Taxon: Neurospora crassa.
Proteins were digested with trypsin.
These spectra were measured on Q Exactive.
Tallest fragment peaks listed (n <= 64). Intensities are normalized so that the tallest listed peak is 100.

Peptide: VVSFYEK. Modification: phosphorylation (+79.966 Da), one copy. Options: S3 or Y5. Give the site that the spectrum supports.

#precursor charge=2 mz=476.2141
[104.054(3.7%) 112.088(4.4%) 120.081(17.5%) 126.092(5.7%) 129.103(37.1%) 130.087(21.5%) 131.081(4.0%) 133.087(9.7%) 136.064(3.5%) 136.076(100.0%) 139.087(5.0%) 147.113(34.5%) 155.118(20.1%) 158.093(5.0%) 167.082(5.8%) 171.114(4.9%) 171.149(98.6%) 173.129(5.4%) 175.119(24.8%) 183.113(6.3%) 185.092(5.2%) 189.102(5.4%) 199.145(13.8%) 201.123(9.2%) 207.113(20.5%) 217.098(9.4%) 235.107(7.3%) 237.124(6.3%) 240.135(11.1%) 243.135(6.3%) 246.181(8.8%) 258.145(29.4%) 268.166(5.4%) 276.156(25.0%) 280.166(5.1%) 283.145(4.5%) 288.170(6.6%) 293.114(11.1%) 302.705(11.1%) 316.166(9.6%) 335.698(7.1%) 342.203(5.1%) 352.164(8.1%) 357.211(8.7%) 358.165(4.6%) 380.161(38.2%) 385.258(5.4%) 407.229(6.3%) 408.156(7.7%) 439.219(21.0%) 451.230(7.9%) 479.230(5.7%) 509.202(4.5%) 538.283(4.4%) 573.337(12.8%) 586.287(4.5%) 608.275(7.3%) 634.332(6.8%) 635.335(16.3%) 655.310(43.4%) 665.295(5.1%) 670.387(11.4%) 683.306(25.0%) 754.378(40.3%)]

When tested against y3 at 439.219 and y4 at 586.287, the placement at S3 holds and the placement at Y5 does not. S3 carries the modification: VVS(+79.97)FYEK.

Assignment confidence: confident
Assigned peaks: 147.11 [y1] | 276.16 [y2] | 439.22 [y3] | 586.29 [y4] | 199.15 [b2] | 129.10 [y1-18] | 130.09 [y1-17] | 258.15 [y2-18] | 655.31 [y5-98] | 754.38 [y6-98] | 268.17 [b3-98] | 171.15 [a2] | 293.11 [internal YE] | 120.08 [immonium F] | 136.08 [immonium Y]